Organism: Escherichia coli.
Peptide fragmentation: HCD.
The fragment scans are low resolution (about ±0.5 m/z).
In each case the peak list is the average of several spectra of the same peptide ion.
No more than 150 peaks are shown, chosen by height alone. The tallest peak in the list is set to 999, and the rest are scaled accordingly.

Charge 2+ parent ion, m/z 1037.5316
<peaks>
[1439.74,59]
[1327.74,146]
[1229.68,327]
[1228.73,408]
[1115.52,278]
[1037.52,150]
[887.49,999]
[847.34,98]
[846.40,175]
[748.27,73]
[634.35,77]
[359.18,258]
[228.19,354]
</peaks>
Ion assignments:
| m/z | ion |
|---|---|
| 887.49 | y8 |
| 1115.52 | y10 +DI |
| 1228.73 | y11 +L |
| 1327.74 | y12 +V |
| 228.19 | b2 +IN |
| 359.18 | b3 +M |
| 846.40 | b7 |
| 847.34 | b7 iso1 |
| 1229.68 | y11 iso1 |
Candidate peptides:
- INMMEQVLDIPSQEVISK - 90%
Mods: none | Matched intensity: 89% | Backbone bonds with an ion: 6 of 17 | Order taken from the database: I1-N2, M4-Q6, D9-I10, P11-K18